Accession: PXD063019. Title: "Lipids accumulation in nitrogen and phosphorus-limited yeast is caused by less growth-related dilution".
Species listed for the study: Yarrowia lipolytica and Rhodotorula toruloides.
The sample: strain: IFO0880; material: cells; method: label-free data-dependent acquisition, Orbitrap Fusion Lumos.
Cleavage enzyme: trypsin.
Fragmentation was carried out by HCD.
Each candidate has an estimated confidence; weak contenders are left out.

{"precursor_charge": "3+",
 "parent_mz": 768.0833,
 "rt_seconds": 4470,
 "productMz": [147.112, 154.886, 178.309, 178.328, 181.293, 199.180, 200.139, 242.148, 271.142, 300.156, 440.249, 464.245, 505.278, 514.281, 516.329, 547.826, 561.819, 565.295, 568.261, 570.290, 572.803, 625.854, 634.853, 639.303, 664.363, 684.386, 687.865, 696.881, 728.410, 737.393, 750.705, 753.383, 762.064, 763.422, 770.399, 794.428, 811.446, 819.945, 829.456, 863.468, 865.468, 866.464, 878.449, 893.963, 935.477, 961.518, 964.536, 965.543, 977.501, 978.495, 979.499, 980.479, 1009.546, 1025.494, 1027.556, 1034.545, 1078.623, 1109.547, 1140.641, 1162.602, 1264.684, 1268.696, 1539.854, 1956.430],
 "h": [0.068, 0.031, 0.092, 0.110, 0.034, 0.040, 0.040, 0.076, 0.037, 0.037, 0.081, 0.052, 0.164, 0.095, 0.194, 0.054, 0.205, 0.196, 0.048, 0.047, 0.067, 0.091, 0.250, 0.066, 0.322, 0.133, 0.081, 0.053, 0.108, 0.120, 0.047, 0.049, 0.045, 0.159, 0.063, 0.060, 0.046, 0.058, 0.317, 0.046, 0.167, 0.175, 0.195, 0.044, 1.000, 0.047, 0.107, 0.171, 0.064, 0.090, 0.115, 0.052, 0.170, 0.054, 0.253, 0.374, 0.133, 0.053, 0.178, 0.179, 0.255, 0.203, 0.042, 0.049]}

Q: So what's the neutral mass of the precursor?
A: By the relation M = (m/z − 1.00728) × 3, M is 2301.228 Da.

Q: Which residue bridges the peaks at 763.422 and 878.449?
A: The separation is 115.027, consistent with aspartate (D) at residue mass 115.027.

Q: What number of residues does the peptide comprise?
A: Peptide length = 21 residues.

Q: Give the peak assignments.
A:
242.15: LQ internal
300.16: TPT internal
440.25: PTLQ internal
464.25: y4+
505.28: b9-H2O++
514.28: b9++
516.33: b4+
561.82: b10-H2O++
565.30: y5+
572.80: y11-H2O++
625.85: b11-H2O++
634.85: b11++
664.36: y6+
684.39: b12++
728.41: b6+
737.39: y14++
763.42: y7+
811.45: b7-H2O+
819.95: b15++
829.46: b7+
878.45: y8+
893.96: y17++
935.48: y9+
961.52: b18-H2O++
1009.55: b9-H2O+
1027.56: b9+
1034.55: y10+
1140.64: b10+
1162.60: y11+
1268.70: b11+

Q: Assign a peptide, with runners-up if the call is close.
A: FRVLPDTPTLQVGDVVTTTSR
Match confidence: 0.99

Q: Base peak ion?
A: The ion at m/z 935.477 is y9+, corresponding to the last 9 residues (GDVVTTTSR), charge 1+.

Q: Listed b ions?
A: b4, b6, b7, b9, b10, b11, b12 and b15.

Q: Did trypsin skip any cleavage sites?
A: 1 found, after R2.